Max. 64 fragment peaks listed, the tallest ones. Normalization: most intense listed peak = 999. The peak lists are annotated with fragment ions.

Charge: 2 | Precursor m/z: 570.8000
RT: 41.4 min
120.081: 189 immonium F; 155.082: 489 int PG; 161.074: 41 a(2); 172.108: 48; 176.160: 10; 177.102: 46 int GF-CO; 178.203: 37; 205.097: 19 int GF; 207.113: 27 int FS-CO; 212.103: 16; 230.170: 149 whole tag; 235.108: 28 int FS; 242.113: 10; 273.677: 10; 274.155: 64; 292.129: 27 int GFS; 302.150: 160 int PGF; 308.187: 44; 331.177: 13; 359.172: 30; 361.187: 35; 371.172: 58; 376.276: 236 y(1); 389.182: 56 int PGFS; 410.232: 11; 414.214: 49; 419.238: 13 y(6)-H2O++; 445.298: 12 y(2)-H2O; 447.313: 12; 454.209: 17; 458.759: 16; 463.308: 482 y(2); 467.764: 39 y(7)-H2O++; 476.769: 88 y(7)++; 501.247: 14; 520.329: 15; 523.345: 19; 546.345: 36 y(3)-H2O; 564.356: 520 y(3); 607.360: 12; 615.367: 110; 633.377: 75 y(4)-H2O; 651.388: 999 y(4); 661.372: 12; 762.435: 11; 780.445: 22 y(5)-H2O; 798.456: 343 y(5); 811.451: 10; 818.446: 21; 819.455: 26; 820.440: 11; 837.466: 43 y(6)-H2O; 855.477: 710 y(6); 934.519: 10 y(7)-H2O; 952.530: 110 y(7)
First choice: GMPGFSTSK(tmt)
Est. probability: 99%
Other candidates: none found
Error: +0.6 ppm | Intensity explained: 87% | Bond coverage: 7 of 8 | Protein match: Isovaleryl-CoA dehydrogenase, mitochondrial (Ivd, Q9JHI5) | Organism: Mus musculus

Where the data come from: Biological source: Mus musculus. The sample: run type: fraction series; material: liver; genotype: Hlcs floxed; time: 24 h fasted; tmt mix: eGFP-injected control and iCre-injected Hlcs liver knockout; fraction: 13. The protease used was trypsin. The instrument was Orbitrap Fusion Lumos, and the fragmentation method was HCD.